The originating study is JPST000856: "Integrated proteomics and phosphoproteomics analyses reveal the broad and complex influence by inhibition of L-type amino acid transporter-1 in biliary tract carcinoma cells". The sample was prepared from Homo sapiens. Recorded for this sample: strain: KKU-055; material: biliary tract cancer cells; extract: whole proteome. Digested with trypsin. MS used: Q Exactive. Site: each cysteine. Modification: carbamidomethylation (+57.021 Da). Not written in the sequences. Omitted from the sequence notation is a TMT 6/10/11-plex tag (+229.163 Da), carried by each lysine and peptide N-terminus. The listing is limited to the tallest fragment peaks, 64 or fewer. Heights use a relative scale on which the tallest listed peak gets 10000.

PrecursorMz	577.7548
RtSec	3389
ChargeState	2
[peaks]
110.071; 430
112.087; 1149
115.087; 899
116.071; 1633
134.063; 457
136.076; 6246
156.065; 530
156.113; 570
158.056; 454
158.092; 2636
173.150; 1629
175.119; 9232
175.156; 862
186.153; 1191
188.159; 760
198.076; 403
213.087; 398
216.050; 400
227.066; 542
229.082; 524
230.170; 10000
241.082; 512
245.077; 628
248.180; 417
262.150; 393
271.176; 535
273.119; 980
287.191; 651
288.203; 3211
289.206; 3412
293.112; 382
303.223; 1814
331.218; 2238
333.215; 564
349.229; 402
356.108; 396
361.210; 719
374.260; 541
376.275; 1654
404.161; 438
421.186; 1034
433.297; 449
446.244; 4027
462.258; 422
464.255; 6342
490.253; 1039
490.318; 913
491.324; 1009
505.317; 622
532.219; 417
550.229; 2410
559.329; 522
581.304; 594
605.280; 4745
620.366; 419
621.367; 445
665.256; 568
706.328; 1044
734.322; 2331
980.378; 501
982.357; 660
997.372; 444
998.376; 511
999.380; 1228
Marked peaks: y1 +R (175.119), y3 +MD (421.186), y4 +E (550.229), y5 +D (665.256), b1 +M (361.210), b2 +E (490.253), b3 +D (605.280), b4 +E (734.322), y1-NH3 (158.092), y2-NH3 (273.119), y3-NH3 (404.161), y4-H2O (532.219), a1 (333.215), a2 (462.258), a4 (706.328), imm. R-NH3 (112.087), whole tag (230.170)
Rank 1: MEDEMDR
Posterior probability: 99%
Calculated mass: 1153.4946 Da
Mass error: +0.3 ppm
Intensity explained: 42%
Bond coverage: 5 of 6
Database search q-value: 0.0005
Measured neutral mass: 1153.495 Da